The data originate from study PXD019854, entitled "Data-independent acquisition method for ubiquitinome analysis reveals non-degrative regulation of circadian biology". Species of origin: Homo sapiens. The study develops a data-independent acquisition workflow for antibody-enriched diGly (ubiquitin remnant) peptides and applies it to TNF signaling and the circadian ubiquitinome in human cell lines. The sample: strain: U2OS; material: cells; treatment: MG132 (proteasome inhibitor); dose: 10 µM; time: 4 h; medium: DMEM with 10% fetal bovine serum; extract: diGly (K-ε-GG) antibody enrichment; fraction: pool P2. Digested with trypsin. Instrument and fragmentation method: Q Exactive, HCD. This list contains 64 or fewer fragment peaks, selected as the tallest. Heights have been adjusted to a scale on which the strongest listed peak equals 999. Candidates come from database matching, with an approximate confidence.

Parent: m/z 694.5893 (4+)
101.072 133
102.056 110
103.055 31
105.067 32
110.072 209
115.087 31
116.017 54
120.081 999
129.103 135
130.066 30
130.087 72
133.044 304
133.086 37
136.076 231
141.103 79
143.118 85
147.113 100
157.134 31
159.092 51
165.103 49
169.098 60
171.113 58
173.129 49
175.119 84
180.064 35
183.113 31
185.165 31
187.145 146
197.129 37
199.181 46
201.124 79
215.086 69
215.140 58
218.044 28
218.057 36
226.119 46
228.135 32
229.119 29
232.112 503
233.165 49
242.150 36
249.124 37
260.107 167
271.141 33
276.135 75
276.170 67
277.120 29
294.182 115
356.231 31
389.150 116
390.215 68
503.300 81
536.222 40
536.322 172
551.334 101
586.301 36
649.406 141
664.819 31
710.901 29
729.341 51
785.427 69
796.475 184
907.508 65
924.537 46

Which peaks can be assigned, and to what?
120.081 → immonium F
232.112 → a2
133.044 → a1
110.072 → immonium H
796.475 → y5
536.322 → y3
260.107 → b2
649.406 → y4
129.103 → y1-H2O
101.072 → immonium Q
389.150 → b3
294.182 → y2
102.056 → immonium E
147.113 → y1
503.300 → int. FLK(gg)
201.124 → int. LS
276.135 → int. FQ
130.087 → y1-NH3
390.215 → int. K(gg)F
276.170 → y2-H2O
907.508 → y6-NH3
729.341 → b12^2
173.129 → int. LS-CO
924.537 → y6
536.222 → b4
249.124 → int. EF-CO
228.135 → int. NI
183.113 → int. LS-H2O
664.819 → b11^2
356.231 → int. LK(gg)
277.120 → int. EF
229.119 → int. VE

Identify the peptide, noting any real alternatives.
- C(cam)VEFLSVHNIEESC(cam)FQFLK(gg)FK (prob. 99%)

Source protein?
Transcription regulator protein BACH1 (BACH1, O14867), residues 109 to 129.